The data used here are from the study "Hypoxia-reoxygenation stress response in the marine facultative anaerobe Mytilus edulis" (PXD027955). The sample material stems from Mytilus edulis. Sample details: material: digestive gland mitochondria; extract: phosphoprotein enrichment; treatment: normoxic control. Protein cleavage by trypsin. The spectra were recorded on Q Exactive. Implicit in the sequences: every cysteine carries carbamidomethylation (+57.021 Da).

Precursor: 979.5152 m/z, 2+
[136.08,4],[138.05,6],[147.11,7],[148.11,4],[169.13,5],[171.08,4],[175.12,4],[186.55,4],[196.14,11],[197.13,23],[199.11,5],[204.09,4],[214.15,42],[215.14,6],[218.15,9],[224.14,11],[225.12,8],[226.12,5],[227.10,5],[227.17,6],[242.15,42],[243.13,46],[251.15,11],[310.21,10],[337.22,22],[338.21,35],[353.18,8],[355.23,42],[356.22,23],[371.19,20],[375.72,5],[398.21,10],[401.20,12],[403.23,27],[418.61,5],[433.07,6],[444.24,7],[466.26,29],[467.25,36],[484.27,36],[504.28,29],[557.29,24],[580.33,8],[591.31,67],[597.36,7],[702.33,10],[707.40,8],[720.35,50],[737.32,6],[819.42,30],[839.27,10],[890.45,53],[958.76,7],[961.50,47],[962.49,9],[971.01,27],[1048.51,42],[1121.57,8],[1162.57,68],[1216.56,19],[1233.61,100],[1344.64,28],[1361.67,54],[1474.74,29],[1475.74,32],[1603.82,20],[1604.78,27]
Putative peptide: QLLELQANSAAVESTGQAK [secure, 99%]
Modifications: none | Formula: C82H140N24O31 | Monoisotopic mass: 1957.0116 Da | Mass error: +2.2 ppm | Measured neutral mass: 1957.016 Da | Order taken from the database: Q1-L2, G16-Q17
Labelled peaks: y1 = 147.11, a2 = 214.15, internal LE-CO = 215.14, y2 = 218.15, b2-H2O = 224.14, b2-NH3 = 225.12, internal LL = 227.17, b2 = 242.15, internal LE = 243.13, b3-H2O = 337.22, b3-NH3 = 338.21, internal ELQ-H2O = 353.18, b3 = 355.23, internal LLE = 356.22, internal ELQ = 371.19, y4 = 403.23, b4-H2O = 466.26, b4-NH3 = 467.25, b4 = 484.27, y5 = 504.28, b5-NH3 = 580.33, y6 = 591.31, b5 = 597.36, y7-H2O = 702.33, b6-H2O = 707.40, y7 = 720.35, y8 = 819.42, y9 = 890.45, y10 = 961.50, y11 = 1048.51, y12 = 1162.57, y13-NH3 = 1216.56, y13 = 1233.61, y14-NH3 = 1344.64, y14 = 1361.67, y15 = 1474.74, y15 M+1 = 1475.74